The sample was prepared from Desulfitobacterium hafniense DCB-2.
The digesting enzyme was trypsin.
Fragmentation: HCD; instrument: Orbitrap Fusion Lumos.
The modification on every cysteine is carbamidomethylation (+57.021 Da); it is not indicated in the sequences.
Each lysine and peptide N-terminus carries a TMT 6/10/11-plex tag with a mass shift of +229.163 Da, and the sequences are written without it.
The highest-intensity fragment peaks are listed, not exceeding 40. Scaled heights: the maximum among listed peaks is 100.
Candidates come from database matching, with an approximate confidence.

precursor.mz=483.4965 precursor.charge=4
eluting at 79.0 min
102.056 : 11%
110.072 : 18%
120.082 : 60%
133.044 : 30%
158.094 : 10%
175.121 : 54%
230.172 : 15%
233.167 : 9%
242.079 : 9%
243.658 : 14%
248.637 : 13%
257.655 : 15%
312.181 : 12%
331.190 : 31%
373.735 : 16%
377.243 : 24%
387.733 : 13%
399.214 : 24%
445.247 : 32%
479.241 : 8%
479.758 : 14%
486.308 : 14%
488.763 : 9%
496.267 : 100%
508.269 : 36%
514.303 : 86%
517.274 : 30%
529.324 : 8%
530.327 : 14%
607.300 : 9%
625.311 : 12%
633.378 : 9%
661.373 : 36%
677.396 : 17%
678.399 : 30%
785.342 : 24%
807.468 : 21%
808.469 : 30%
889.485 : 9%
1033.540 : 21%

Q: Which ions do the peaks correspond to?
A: 496.267 (y4), 514.303 (b2), 120.082 (immonium F), 175.121 (y1), 508.269 (b7-H2O^2+), 661.373 (b3), 445.247 (b5^2+), 331.190 (b3^2+), 133.044 (immonium C(cam)), 517.274 (b7^2+), 377.243 (b1), 785.342 (y6), 399.214 (y3), 1033.540 (b7), 110.072 (immonium H), 230.172 (whole tag), 257.655 (b2^2+), 486.308 (a2), 479.758 (b6-H2O^2+), 248.637 (y4^2+), 387.733 (b4^2+), 312.181 (y2), 625.311 (y5), 102.056 (immonium E), 158.094 (y1-NH3), 889.485 (b5), 488.763 (b6^2+), 607.300 (y5-H2O), 633.378 (a3), 479.241 (precursor-NH3^4+)

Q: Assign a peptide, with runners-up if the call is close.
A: FHFIDSGICEPSHR (99%)

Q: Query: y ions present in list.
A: y1, y2, y3, y4, y5 and y6.

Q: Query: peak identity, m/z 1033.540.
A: m/z 1033.540 represents b7, namely the first 7 residues (FHFIDSG), charge 1+.